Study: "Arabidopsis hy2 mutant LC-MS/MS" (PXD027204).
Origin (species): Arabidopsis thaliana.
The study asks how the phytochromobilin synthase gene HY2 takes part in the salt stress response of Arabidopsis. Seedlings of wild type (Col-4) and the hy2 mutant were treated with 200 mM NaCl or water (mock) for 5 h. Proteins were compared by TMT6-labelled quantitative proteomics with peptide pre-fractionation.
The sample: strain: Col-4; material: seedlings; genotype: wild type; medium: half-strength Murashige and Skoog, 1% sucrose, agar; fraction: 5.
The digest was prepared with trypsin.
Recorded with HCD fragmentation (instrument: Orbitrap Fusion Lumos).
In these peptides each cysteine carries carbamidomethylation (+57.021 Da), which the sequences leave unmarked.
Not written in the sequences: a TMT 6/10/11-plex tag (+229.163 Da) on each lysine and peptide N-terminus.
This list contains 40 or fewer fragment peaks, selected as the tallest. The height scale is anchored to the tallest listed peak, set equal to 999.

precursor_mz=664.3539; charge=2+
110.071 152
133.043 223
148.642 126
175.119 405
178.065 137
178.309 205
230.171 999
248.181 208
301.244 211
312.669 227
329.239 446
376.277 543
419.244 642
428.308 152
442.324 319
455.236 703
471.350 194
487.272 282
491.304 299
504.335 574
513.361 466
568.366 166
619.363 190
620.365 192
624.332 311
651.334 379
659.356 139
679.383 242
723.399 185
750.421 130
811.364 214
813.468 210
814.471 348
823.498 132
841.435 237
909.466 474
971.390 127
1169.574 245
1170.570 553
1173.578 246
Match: GAEHVADMLR - secure, 99%
Mods: only the fixed ones; Chemical formula: C53[13C]4H95N16[15N]O17S; Monoisotopic mass: 1326.6917 Da; Matched intensity: 36%; Cleavages seen: 5 of 9; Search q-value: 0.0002; Neutral mass: 1326.693 Da; Order taken from the database: G1-E3, A6-D7, M8-L9
Fragment assignments: 230.171 tag ion, 455.236 b7^2+, 419.244 y3, 909.466 b7, 175.119 y1, 624.332 b4, 487.272 b3, 841.435 y7, 723.399 b5, 110.071 imm(H)